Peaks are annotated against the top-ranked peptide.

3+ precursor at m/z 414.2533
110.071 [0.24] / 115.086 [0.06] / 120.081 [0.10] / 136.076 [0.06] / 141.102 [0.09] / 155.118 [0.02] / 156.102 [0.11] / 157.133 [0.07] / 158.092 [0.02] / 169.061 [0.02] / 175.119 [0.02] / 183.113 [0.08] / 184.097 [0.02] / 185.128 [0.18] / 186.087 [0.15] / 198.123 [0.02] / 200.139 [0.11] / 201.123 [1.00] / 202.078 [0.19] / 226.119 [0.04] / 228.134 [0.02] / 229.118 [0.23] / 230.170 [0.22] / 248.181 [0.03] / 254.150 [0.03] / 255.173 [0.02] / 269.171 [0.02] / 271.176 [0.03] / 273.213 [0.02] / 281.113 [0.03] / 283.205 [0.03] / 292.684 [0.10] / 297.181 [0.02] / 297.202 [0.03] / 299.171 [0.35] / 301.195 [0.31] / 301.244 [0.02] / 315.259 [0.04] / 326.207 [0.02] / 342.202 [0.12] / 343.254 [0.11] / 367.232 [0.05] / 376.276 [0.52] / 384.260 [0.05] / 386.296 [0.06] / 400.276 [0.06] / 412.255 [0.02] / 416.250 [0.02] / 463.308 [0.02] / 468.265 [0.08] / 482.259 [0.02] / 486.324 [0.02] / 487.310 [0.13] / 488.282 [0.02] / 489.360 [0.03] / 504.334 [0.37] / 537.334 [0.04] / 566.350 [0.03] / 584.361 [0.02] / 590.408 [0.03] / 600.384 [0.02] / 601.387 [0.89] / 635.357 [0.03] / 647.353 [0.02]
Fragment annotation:
376.276 y1
504.334 y2
601.387 y3
301.195 y3^2
229.118 b2
342.202 b3
486.324 y2-H2O
487.310 y2-NH3
584.361 y3-NH3
292.684 y3-NH3^2
201.123 a2
157.133 internal LA-CO
158.092 internal AN-CO
185.128 internal LA
186.087 internal AN
198.123 internal PQ-CO
200.139 internal NI-CO
226.119 internal PQ
228.134 internal NI
299.171 internal LAN
412.255 internal ILAN
230.170 cleaved tag
Proposed peptide: DILANIPQK[+229.1629] 95%
Modifications: a TMT 6/10/11-plex tag on K9
Elemental formula: C53[13C]4H98N13[15N]O16
Calculated mass: 1239.7390 Da
Precursor error: -0.7 ppm
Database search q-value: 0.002

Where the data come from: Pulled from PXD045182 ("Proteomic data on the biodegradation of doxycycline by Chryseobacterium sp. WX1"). Sample from Chryseobacterium sp. P567. Recorded for this sample: strain: WX1; material: cells; time: 24 h; medium: doxycycline degradation medium. Peptides were produced with trypsin as the protease. Instrument: Orbitrap Exploris 480 (fragmentation by HCD).